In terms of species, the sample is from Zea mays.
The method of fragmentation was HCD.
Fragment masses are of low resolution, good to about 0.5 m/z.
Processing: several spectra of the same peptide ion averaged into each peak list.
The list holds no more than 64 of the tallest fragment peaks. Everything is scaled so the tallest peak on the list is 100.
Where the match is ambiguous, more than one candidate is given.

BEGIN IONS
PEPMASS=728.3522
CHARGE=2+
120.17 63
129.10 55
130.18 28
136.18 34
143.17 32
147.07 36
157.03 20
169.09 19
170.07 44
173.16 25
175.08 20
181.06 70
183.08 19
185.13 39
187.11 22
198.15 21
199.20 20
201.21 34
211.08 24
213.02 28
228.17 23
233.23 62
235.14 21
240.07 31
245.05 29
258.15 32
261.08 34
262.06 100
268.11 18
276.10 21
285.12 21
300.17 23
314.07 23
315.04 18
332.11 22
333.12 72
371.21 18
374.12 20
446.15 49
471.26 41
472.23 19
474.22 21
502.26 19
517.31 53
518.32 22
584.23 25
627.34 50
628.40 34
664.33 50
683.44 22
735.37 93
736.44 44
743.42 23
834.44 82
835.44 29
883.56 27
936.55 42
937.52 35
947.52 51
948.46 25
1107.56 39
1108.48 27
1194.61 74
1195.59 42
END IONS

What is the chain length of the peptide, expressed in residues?
Number of residues: 13.

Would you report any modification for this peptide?
Yes. Modification(s): oxidation on M2 and carbamidomethylation on C4.

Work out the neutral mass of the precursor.
Result 1454.690 Da; calc: (m/z − 1.00728) × 2.

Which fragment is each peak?
120.17 Imm-F, 129.10 y1-18, 147.07 y1, 245.05 b2-17, 262.06 b2, 276.10 y2, 332.11 b3-17, 333.12 y3, 446.15 y4, 474.22 y9^2+, 517.31 y5, 518.32 y5 13C, 664.33 y6, 735.37 y7, 736.44 y7 13C, 834.44 y8, 835.44 y8 13C, 947.52 y9, 948.46 y9 13C, 1107.56 y10, 1108.48 y10 13C, 1194.61 y11, 1195.59 y11 13C

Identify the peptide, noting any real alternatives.
1. NM[Oxidation]SC[Carbamidomethyl]LVAFAIGEK (confident, 99%)

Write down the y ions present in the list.
y1, y2, y3, y4, y5, y6, y7, y8, y9, y10 and y11.

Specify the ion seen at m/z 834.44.
At m/z 834.44: y8, corresponding to the last 8 residues (VAFAIGEK), charge 1+.